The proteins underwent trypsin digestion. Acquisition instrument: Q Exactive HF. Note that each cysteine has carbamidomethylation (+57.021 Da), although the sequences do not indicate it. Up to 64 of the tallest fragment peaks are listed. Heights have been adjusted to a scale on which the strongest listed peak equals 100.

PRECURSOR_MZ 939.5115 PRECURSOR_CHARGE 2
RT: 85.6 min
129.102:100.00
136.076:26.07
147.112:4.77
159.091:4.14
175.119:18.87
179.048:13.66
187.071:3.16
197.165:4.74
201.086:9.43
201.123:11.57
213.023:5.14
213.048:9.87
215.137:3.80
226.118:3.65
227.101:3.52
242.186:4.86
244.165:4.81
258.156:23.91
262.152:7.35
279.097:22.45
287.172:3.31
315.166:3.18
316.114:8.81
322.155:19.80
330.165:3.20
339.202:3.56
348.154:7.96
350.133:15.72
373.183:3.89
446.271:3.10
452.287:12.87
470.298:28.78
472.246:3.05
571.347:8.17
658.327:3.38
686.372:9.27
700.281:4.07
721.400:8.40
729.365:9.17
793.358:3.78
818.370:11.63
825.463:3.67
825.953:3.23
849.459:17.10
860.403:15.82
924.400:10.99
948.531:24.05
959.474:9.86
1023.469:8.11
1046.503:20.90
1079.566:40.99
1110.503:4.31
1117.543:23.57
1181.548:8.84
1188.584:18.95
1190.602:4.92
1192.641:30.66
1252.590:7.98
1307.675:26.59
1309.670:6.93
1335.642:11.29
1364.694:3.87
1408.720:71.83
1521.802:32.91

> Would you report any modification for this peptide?
No modifications to list.

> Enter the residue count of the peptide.
The peptide is 16 residues long.

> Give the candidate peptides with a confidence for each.
DLKLTDIMVQFQALSR
Estimated confidence: 0.99
Close rivals: n/a

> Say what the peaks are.
175.119 y(1); 262.152 y(2); 446.271 y(4); 721.400 y(6); 849.459 y(7); 948.531 y(8); 1079.566 y(9); 1192.641 y(10); 1307.675 y(11); 1408.720 y(12); 1521.802 y(13); 825.463 y(14)++; 470.298 b(4); 571.347 b(5); 686.372 b(6); 339.202 b(3)-H2O; 452.287 b(4)-H2O; 201.123 a(2); 215.137 LT internal; 242.186 LK internal; 330.165 LTD internal

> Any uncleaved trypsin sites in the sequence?
The count is 1, after K3.

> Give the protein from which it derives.
Myosin motor domain-containing protein (DPMN_026642, A0A9D4RDQ0), residues 676 to 691.